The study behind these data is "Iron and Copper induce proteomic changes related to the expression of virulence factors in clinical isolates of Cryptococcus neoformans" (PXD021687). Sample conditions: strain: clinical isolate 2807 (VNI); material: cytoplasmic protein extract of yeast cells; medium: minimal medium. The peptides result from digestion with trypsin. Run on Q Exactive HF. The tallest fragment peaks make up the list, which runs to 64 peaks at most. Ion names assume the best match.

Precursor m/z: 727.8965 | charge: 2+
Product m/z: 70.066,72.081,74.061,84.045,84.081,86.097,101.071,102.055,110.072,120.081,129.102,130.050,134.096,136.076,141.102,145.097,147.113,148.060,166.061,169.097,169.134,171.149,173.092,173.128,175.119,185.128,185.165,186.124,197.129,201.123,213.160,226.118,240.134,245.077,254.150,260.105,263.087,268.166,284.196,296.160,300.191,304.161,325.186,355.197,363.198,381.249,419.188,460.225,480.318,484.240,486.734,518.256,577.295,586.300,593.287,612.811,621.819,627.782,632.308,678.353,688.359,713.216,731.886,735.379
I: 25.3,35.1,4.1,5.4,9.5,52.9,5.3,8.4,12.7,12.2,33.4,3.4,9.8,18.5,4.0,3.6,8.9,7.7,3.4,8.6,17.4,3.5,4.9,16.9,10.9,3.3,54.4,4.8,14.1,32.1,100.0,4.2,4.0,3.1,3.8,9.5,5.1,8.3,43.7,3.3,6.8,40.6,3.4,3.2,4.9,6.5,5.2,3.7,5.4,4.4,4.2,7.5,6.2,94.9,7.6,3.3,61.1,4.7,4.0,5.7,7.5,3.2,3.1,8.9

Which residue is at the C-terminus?
R, that is, arginine.

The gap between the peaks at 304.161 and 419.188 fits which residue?
Delta = 115.027; match: aspartate (D) (residue mass 115.027).

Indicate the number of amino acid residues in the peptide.
Number of residues: 14.

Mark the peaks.
175.12 y1
304.16 y2
419.19 y3
518.26 y4
688.36 y6
586.30 y11++
621.82 y12++
213.16 b2
284.20 b3
381.25 b4
480.32 b5
577.30 y11-H2O++
612.81 y12-H2O++
185.17 a2
141.10 internal AP-CO
169.10 internal AP
169.13 internal PV-CO
197.13 internal PV
245.08 internal DE
254.15 internal PVG
268.17 internal VAP
325.19 internal APVG
355.20 internal PVGT
484.24 internal PVGTE
70.07 immonium P
72.08 immonium V
74.06 immonium T
84.05 immonium E-H2O
86.10 immonium L/I
102.06 immonium E

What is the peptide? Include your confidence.
IVAPVGTEGIVDER [0.99]
Probable second peptide in the scan: TVVC[+57.0215]MEGPAFSTR/2 at m/z 727.84, with b2 201.12, b3 300.19, y3 363.20, b4 460.23, y6 678.35, y7 735.38